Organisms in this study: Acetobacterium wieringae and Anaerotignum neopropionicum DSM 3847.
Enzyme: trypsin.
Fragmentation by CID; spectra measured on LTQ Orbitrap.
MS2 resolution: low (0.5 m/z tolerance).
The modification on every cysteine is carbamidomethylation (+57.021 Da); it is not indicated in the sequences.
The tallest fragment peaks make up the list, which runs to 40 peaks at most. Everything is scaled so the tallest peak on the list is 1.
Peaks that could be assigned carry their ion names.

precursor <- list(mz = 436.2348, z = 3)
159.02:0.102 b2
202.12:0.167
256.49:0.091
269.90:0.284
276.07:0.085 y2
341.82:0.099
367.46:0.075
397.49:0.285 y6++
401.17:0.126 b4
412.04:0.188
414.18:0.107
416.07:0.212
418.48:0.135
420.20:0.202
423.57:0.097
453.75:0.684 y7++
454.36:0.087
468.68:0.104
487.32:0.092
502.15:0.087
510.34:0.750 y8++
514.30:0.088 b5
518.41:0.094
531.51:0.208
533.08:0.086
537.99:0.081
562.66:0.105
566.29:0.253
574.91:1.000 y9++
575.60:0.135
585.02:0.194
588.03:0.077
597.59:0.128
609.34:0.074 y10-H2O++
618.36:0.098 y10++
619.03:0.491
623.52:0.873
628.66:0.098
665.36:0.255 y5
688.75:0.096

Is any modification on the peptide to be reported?
None to report.

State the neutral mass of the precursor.
1305.683 Da = 3 × (m/z − 1.00728).

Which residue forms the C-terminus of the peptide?
K (lysine).

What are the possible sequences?
ASELIKPYEEK (firm, 99%)